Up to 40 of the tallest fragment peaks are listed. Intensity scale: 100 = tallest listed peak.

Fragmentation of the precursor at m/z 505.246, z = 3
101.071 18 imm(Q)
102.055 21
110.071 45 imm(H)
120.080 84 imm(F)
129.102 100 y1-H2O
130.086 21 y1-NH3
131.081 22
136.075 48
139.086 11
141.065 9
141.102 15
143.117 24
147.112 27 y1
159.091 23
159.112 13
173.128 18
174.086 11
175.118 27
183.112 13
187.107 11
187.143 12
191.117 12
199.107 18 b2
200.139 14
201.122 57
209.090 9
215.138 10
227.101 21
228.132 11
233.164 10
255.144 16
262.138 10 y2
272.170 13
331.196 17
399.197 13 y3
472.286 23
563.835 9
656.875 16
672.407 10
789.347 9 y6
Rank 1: TPE(cam)LNLDQFHDK
Reliability: 0.20
Also possible: (cam)-TPELNLDQFHDK (0.15); anything else (0.65)
Neutral mass: 1512.716 Da

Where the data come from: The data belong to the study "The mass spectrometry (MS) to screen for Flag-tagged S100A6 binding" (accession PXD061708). Source organism: Homo sapiens. enzyme=trypsin. Precursors were fragmented using HCD; instrument: Q Exactive.